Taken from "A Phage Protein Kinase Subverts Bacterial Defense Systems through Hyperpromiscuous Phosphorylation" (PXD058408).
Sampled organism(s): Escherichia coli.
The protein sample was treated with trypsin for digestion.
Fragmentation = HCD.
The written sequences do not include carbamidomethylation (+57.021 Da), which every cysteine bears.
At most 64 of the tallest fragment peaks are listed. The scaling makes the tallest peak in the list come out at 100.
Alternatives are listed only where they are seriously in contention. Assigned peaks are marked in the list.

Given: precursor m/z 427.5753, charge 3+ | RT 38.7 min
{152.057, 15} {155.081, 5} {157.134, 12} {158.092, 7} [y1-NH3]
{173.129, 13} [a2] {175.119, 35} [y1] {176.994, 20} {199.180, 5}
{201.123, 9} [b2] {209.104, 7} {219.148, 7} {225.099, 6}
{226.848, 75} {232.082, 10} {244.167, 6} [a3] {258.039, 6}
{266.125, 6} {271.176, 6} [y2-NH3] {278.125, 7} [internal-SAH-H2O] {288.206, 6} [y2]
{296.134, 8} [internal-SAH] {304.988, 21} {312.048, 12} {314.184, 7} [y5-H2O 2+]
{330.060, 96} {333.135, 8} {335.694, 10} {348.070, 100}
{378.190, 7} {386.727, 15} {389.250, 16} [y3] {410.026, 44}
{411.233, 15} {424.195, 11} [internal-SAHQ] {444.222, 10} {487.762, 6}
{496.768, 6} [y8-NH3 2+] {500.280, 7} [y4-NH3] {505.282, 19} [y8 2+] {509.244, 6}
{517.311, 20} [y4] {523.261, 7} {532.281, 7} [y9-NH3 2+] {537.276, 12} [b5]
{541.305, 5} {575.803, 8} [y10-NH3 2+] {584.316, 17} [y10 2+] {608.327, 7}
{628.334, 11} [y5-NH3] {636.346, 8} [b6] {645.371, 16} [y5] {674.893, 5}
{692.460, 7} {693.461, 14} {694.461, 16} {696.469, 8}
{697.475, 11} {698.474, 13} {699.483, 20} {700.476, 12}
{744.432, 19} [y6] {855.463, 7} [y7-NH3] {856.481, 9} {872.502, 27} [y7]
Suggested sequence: LSAHQVQQTLR (99%)
Formula: C54H93N19O17 | Calculated monoisotopic mass: 1279.6997 Da | Precursor error: +3.4 ppm | Explained intensity: 32% | Bonds covered: 10 of 10 | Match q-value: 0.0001 | Protein match: Bifunctional aspartokinase/homoserine dehydrogenase 2 (metL, P00562) | Precursor neutral mass: 1279.704 Da | Residues whose order the peaks leave open: none